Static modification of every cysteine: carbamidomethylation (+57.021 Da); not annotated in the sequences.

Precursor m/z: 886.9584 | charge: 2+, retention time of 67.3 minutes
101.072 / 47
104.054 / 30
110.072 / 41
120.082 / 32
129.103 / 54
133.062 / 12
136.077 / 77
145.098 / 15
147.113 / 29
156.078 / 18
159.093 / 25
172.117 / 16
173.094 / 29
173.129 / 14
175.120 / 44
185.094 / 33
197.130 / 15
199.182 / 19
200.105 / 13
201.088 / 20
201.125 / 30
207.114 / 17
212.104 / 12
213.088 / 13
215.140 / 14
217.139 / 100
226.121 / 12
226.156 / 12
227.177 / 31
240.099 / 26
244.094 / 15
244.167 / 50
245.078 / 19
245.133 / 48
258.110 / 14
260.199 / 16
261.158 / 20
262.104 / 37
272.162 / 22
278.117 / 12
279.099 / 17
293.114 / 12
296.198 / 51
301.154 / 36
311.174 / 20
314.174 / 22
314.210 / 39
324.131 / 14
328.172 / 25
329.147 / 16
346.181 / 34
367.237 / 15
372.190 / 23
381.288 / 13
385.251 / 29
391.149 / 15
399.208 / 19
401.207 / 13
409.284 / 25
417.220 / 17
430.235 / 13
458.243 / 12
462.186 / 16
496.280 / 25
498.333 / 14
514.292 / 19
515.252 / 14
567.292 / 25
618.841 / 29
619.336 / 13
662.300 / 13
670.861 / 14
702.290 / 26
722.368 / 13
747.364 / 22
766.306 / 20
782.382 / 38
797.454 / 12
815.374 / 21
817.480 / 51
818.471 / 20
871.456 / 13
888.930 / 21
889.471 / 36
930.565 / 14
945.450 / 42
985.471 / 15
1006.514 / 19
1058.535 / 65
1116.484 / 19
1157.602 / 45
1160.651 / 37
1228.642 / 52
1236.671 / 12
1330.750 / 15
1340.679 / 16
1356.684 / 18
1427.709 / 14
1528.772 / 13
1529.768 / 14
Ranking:
1. MITAQAVLYSQHGEPK 99%
Elemental formula: C78H125N21O24S
Calculated monoisotopic mass: 1771.8927 Da
Precursor mass error: +5.4 ppm
From protein: enoyl-[acyl-carrier-protein] reductase (ETR1, A0A1D8PIW1)
Position in protein: 1-16
Taxon: Candida albicans
Measured neutral mass: 1771.902 Da
Stretches of unproven order: M1-I2, S10-Q11, G13-E14
Fragment matches:
- 101.072: imm(Q)
- 104.054: imm(M)
- 110.072: imm(H)
- 129.103: y1-H2O
- 136.077: imm(Y)
- 147.113: y1
- 217.139: a2
- 226.156: y2-H2O
- 244.167: y2
- 245.133: b2
- 301.154: int(TAQ)
- 324.131: int(HGE)
- 328.172: b3-H2O
- 346.181: b3
- 372.190: int(TAQA)
- 399.208: b4-H2O
- 417.220: b4
- 430.235: y4
- 567.292: y5
- 782.382: y7
- 945.450: y8
- 1058.535: y9
- 1157.602: y10
- 1228.642: y11
- 1356.684: y12
- 1528.772: y14
- 1529.768: b14

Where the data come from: Material from Candida albicans was analysed. Recorded for this sample: material: isolated mitochondria; extract: FASP trypsin digest. For digestion, trypsin was used. The spectra come from LTQ Orbitrap Elite, and fragmentation was by HCD.